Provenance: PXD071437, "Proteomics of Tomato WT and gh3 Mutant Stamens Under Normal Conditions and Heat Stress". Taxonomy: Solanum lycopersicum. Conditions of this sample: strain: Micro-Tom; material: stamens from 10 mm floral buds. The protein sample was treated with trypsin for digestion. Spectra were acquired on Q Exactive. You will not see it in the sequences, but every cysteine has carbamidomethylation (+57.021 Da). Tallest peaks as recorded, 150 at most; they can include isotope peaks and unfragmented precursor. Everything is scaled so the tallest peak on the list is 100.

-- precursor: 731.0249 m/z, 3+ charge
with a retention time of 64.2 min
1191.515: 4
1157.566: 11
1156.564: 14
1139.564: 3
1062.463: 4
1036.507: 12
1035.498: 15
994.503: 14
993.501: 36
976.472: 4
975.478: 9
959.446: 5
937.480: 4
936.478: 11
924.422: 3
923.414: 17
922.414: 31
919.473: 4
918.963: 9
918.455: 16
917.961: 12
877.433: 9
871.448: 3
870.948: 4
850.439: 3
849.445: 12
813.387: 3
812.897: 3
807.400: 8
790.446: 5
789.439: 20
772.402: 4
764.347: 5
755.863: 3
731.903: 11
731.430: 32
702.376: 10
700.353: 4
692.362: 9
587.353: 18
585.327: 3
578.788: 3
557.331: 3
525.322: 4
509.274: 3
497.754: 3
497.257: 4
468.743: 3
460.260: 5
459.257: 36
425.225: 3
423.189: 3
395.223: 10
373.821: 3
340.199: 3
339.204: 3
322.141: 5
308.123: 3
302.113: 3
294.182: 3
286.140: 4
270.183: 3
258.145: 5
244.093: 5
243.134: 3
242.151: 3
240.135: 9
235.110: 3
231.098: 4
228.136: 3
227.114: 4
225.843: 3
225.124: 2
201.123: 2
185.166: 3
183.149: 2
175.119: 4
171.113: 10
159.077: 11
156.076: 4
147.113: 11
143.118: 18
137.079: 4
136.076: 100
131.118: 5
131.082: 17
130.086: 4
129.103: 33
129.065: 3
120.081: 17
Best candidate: SAYEKLDDIYGSFDKPSQK, probability 99%
Calculated monoisotopic mass: 2190.0481 Da
Intensity explained: 66%
Bonds covered: 14 of 18
Species: Solanum lycopersicum
Assigned peaks: y1 at 147.11, y4 at 459.26, y5 at 587.35, y5^2+ at 294.18, y6 at 702.38, y7 at 849.45, y7^2+ at 425.23, y8 at 936.48, y8^2+ at 468.74, y9 at 993.50, y9^2+ at 497.26, y10 at 1156.56, y10^2+ at 578.79, y15^2+ at 870.95, b2 at 159.08, b3 at 322.14, b6 at 692.36, b7 at 807.40, b8 at 922.41, b9 at 1035.50, y1-H2O at 129.10, y1-NH3 at 130.09, y2-NH3 at 258.15, y8-H2O at 918.46, y9-H2O at 975.48, a2 at 131.08, AY internal at 235.11, YGS internal at 308.12, imm. F at 120.08, imm. Y at 136.08, imm. Y isotope at 137.08, y4 isotope at 460.26, y9^2+ isotope at 497.75, y15^2+ isotope at 871.45, b8 isotope at 923.41, b8 2nd isotope at 924.42, y8 isotope at 937.48, y9-H2O isotope at 976.47, y9 isotope at 994.50, b9 isotope at 1036.51, y10 isotope at 1157.57